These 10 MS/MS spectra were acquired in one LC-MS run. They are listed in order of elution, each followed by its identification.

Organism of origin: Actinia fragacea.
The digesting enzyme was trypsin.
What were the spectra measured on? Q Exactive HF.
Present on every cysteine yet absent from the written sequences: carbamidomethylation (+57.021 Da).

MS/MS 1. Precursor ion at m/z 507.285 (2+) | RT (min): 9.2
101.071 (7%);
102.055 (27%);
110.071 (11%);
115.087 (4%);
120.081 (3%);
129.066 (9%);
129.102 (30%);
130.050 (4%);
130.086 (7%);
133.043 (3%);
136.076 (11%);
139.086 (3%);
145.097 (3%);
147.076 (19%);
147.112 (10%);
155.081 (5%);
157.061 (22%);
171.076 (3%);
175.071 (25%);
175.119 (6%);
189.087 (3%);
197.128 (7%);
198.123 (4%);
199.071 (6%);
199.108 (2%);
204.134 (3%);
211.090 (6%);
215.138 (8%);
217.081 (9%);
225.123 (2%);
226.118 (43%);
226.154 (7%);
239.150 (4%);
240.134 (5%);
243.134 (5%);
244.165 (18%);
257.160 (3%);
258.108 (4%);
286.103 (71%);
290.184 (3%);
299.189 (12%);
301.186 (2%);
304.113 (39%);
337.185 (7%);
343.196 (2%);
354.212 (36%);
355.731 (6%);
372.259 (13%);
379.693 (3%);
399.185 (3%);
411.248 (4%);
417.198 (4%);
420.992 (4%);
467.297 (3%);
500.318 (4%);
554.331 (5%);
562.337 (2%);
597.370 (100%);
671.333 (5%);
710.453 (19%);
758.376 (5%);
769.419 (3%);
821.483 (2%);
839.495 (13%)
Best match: SSELPQKPK - 0.99
Matched intensity: 81%; Bond coverage: 7 of 8; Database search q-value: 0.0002; Measured neutral mass: 1012.555 Da
Identified fragments:
- imm. Q, 101.071
- imm. E, 102.055
- y1-H2O+, 129.102
- y1-NH3+, 130.086
- a2+, 147.076
- y1+, 147.112
- b2-H2O+, 157.061
- b2+, 175.071
- int(SE-CO), 189.087
- int(PQ-CO), 198.123
- int(SE-H2O), 199.071
- int(EL-CO), 215.138
- int(SE), 217.081
- int(EL-H2O), 225.123
- int(PQ), 226.118
- y2-H2O+, 226.154
- int(EL), 243.134
- y2+, 244.165
- int(QK), 257.160
- b3-H2O+, 286.103
- y5++, 299.189
- b3+, 304.113
- int(PQK), 354.212
- y6++, 355.731
- y3+, 372.259
- b4-H2O+, 399.185
- y7-H2O++, 411.248
- b4+, 417.198
- int(LPQK), 467.297
- y4+, 500.318
- y5+, 597.370
- y6+, 710.453
- y7-H2O+, 821.483
- y7+, 839.495

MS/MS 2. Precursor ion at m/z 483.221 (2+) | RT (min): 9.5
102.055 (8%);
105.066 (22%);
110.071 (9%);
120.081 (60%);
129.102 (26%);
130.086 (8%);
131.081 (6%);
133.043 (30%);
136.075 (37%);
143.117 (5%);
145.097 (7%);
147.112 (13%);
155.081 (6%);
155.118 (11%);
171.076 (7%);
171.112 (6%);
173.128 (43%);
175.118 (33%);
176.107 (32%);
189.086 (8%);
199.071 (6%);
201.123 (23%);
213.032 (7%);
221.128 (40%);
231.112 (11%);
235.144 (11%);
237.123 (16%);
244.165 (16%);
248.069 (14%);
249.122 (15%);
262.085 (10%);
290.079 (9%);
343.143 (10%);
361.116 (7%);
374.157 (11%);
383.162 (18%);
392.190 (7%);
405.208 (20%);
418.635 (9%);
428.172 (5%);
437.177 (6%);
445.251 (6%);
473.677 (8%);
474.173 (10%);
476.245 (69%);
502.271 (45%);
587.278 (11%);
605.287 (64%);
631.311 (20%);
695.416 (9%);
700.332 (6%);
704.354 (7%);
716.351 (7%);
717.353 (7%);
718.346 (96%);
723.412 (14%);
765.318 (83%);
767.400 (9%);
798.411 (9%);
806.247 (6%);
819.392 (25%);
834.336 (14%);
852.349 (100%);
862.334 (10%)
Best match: LSCEATER - 0.99
Matched intensity: 42%; Bond coverage: 6 of 7; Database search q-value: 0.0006; Measured neutral mass: 964.427 Da
Identified fragments:
- imm. E, 102.055
- imm. C(cam), 133.043
- a2+, 173.128
- y1+, 175.118
- b2+, 201.123
- b3-H2O+, 343.143
- int(CEA), 361.116
- y6-H2O++, 374.157
- y6++, 383.162
- y3+, 405.208
- y4+, 476.245
- y5-H2O+, 587.278
- y5+, 605.287
- y6+, 765.318
- y7-H2O+, 834.336
- y7+, 852.349
Probably mixed in: FTSEGAAQR/2 at m/z 483.74, with b2+ 249.122, y4+ 445.251, y5+ 502.271, y6+ 631.311, y7+ 718.346, y8+ 819.392

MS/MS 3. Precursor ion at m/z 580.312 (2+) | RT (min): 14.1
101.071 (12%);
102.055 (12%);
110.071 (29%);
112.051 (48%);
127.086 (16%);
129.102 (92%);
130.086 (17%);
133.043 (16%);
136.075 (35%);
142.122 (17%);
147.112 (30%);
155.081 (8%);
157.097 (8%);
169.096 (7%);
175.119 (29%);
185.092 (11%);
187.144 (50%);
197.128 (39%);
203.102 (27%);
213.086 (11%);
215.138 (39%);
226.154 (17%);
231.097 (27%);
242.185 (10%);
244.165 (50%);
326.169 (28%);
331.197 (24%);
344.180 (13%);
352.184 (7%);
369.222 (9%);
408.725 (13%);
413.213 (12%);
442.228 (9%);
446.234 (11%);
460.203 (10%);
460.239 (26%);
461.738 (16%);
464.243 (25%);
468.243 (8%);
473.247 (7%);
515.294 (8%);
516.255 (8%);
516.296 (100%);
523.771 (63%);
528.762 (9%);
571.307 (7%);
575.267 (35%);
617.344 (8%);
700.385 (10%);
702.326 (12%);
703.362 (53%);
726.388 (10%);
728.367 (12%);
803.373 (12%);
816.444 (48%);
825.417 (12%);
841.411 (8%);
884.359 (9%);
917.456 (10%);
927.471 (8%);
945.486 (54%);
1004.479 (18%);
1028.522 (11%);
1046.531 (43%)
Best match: ITELKDESPK - 0.99
Matched intensity: 65%; Bond coverage: 9 of 9; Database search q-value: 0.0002; Measured neutral mass: 1158.609 Da
Identified fragments:
- imm. E, 102.055
- y1-H2O+, 129.102
- y1-NH3+, 130.086
- y1+, 147.112
- int(SP-CO), 157.097
- int(SP), 185.092
- a2+, 187.144
- b2-H2O+, 197.128
- int(TE-CO), 203.102
- int(TE-H2O), 213.086
- b2+, 215.138
- y2-H2O+, 226.154
- int(TE), 231.097
- int(LK), 242.185
- y2+, 244.165
- b3-H2O+, 326.169
- y3+, 331.197
- b3+, 344.180
- y6++, 352.184
- y7++, 408.725
- y4-H2O+, 442.228
- int(KDES), 460.203
- y4+, 460.239
- y8-H2O++, 464.243
- y8++, 473.247
- y9++, 523.771
- prec-H2O++, 571.307
- y5+, 575.267
- b6+, 700.385
- y6+, 703.362
- y7+, 816.444
- y8-H2O+, 927.471
- y8+, 945.486
- y9-H2O+, 1028.522
- y9+, 1046.531

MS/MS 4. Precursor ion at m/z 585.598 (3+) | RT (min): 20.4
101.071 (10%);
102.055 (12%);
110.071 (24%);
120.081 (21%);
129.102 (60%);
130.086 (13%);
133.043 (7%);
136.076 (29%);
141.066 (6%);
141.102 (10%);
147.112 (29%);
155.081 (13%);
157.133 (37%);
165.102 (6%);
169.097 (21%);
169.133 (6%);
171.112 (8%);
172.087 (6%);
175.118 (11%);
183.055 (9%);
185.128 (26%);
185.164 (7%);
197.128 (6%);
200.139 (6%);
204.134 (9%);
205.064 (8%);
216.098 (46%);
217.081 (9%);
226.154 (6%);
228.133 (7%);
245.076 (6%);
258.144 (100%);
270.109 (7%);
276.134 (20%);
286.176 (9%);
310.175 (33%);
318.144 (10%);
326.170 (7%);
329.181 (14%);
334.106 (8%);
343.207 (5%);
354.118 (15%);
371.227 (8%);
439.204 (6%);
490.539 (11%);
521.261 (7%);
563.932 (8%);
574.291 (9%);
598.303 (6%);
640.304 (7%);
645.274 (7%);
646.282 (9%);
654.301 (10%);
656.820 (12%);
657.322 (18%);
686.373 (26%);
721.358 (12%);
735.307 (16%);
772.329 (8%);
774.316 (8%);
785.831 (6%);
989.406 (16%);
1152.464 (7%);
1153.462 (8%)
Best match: AITPGYYSQECNSHK - 0.99
Matched intensity: 37%; Bond coverage: 7 of 14; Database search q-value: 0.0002; Measured neutral mass: 1753.772 Da
Identified fragments:
- imm. Q, 101.071
- imm. E, 102.055
- imm. H, 110.071
- y1-H2O+, 129.102
- y1-NH3+, 130.086
- imm. C(cam), 133.043
- imm. Y, 136.076
- y1+, 147.112
- a2+, 157.133
- b2+, 185.128
- b3+, 286.176
- int(PGY), 318.144
- y12+++, 490.539
- y5+, 645.274
- y12++, 735.307
- y6+, 774.316
- y13++, 785.831
- y8+, 989.406
- y9+, 1152.464
- y9+ isotope, 1153.462

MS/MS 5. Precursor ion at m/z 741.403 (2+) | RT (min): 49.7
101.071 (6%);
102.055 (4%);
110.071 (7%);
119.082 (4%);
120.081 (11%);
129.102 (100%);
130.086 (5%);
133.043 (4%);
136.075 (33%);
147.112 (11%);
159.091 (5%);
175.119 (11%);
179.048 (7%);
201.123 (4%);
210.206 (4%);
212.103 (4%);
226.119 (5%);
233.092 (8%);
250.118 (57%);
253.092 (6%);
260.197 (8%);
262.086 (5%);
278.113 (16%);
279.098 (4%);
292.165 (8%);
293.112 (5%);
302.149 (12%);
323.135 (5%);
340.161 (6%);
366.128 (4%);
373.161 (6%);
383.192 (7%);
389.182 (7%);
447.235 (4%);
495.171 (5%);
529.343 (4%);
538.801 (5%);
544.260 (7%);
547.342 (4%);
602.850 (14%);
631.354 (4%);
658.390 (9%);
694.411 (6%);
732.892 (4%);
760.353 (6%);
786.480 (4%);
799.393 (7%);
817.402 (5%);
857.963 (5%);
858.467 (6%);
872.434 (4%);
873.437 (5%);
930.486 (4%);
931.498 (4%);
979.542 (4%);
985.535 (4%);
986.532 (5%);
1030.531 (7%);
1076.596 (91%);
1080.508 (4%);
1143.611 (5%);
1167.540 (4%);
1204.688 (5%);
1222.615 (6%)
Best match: NYKPGLDFSTVLK - 0.99
Matched intensity: 63%; Bond coverage: 7 of 12; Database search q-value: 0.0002; Measured neutral mass: 1480.791 Da
Identified fragments:
- imm. F, 120.081
- y1-H2O+, 129.102
- y1-NH3+, 130.086
- imm. Y, 136.075
- y1+, 147.112
- int(TV), 201.123
- a2+, 250.118
- y2+, 260.197
- b2+, 278.113
- int(YK), 292.165
- int(PGLD), 383.192
- b3-NH3+, 389.182
- y10++, 538.801
- y5+, 547.342
- y11++, 602.850
- y6+, 694.411
- prec-NH3++, 732.892
- y9+, 979.542
- y10+, 1076.596
- y11+, 1204.688
- b11+, 1222.615

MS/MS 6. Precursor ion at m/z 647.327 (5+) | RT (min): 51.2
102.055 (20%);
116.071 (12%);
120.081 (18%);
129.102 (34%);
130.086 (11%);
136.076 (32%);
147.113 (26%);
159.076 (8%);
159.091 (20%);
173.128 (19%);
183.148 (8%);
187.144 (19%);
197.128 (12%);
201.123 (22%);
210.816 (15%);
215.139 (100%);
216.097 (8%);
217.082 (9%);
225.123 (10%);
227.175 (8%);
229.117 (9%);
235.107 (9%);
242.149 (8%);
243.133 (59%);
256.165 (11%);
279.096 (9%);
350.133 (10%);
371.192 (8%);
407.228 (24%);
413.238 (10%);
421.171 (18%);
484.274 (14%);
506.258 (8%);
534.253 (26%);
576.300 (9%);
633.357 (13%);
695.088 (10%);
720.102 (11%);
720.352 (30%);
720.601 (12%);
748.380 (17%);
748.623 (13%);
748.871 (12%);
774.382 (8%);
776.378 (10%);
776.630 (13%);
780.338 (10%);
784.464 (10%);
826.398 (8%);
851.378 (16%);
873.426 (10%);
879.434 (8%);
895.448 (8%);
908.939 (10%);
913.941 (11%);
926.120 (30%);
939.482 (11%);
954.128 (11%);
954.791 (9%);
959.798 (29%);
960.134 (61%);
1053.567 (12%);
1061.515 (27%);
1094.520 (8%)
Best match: IEITGTPRPEIEWYKDDKPIADEEPYK - 0.90
Matched intensity: 49%; Bond coverage: 10 of 26; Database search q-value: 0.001; Measured neutral mass: 3231.599 Da
Identified fragments:
- imm. E, 102.055
- y1-H2O+, 129.102
- y1-NH3+, 130.086
- imm. Y, 136.076
- y1+, 147.113
- imm. W, 159.091
- a2+, 215.139
- b2-H2O+, 225.123
- b2+, 243.133
- y3+, 407.228
- y13++, 774.382
- y6+, 780.338
- y7+, 851.378
- y21+++, 873.426
- y23+++, 926.120
- y24+++, 959.798
- y24+++ isotope, 960.134
- y9+, 1061.515

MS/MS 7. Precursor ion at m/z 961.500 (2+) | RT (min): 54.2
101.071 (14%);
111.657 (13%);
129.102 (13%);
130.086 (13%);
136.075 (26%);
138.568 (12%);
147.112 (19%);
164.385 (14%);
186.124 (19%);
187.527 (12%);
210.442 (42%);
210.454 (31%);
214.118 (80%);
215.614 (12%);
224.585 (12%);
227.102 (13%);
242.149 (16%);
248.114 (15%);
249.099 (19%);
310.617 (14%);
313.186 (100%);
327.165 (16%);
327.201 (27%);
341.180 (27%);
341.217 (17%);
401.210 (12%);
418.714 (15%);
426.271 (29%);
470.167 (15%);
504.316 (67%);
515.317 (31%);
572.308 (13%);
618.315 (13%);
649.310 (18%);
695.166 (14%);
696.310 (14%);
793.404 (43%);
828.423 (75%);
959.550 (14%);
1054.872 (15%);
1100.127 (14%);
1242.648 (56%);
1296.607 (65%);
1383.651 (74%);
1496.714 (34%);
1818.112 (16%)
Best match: VNVIISPYNEPESYAVK - 0.90
Matched intensity: 45%; Bond coverage: 7 of 16; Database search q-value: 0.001; Measured neutral mass: 1920.985 Da
Identified fragments:
- y1-H2O+, 129.102
- y1-NH3+, 130.086
- imm. Y, 136.075
- y1+, 147.112
- a2+, 186.124
- b2+, 214.118
- int(EP), 227.102
- b3+, 313.186
- int(NVI), 327.201
- b4+, 426.271
- y7+, 793.404
- y11+, 1296.607
- y12+, 1383.651
- y13+, 1496.714

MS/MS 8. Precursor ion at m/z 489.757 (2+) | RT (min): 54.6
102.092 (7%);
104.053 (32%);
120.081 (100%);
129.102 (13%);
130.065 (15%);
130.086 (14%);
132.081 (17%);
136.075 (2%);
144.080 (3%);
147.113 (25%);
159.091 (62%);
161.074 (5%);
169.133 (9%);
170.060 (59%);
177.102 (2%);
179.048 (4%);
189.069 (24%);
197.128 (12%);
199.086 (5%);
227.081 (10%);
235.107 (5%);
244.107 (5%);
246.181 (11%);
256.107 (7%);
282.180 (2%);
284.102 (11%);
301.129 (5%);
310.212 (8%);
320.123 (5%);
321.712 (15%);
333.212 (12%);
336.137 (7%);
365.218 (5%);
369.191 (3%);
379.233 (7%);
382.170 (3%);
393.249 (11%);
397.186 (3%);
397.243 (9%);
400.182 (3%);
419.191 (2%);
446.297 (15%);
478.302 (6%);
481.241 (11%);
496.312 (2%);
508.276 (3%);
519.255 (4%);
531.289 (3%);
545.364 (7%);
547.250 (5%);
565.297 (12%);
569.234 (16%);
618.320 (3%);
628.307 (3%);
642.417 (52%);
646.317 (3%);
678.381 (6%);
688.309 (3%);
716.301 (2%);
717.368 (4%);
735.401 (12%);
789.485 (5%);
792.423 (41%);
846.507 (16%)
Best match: WGGLGDFVK - 0.99
Matched intensity: 43%; Bond coverage: 8 of 8; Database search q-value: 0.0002; Measured neutral mass: 977.499 Da
Identified fragments:
- imm. F, 120.081
- y1-H2O+, 129.102
- y1-NH3+, 130.086
- y1+, 147.113
- imm. W, 159.091
- b2+, 244.107
- y2+, 246.181
- b3+, 301.129
- int(GDF), 320.123
- y3+, 393.249
- int(GDFV), 419.191
- prec-NH3++, 481.241
- y4+, 508.276
- y5+, 565.297
- y6+, 678.381
- y7+, 735.401
- y8+, 792.423

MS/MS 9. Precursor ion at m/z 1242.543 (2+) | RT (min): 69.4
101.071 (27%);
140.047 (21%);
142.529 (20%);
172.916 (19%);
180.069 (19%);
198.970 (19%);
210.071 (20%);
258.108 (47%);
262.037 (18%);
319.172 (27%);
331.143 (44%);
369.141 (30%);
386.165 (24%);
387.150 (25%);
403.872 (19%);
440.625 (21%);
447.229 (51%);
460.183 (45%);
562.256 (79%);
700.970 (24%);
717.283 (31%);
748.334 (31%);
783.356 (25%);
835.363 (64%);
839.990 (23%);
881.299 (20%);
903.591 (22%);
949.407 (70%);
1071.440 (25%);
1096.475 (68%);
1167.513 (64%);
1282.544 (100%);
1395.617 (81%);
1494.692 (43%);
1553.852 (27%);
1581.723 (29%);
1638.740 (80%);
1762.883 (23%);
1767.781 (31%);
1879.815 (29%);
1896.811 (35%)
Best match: MAQEQEEGSVLDAFNSWDQSGR - 0.99
Matched intensity: 78%; Bond coverage: 17 of 21; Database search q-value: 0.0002; Measured neutral mass: 2483.071 Da
Identified fragments:
- imm. Q, 101.071
- int(QE), 258.108
- y3+, 319.172
- b3+, 331.143
- int(EQE-H2O), 369.141
- int(QEQ), 386.165
- int(EQE), 387.150
- y4+, 447.229
- b4+, 460.183
- y5+, 562.256
- b6+, 717.283
- y6+, 748.334
- y7+, 835.363
- y8+, 949.407
- b10-H2O+, 1071.440
- y9+, 1096.475
- y10+, 1167.513
- y11+, 1282.544
- y12+, 1395.617
- y13+, 1494.692
- y14+, 1581.723
- y15+, 1638.740
- y16+, 1767.781
- y17-NH3+, 1879.815
- y17+, 1896.811

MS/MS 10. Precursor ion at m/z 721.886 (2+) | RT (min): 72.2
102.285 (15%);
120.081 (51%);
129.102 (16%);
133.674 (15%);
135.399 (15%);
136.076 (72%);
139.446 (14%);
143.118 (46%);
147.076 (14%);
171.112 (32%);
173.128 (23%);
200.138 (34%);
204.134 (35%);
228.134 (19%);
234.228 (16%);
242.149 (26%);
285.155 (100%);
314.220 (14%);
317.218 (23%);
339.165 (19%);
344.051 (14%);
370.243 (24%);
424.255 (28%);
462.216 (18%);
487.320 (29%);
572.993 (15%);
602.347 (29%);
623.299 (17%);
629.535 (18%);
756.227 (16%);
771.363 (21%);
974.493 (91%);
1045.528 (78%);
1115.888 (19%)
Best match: GLNLAGWEDGLLGK - 0.99
Matched intensity: 55%; Bond coverage: 8 of 13; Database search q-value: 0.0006; Measured neutral mass: 1441.757 Da
Identified fragments:
- y1-H2O+, 129.102
- a2+, 143.118
- b2+, 171.112
- int(LN-CO), 200.138
- y2+, 204.134
- int(LN), 228.134
- int(LAG), 242.149
- b3+, 285.155
- y3+, 317.218
- y5+, 487.320
- y6+, 602.347
- y9+, 974.493
- y10+, 1045.528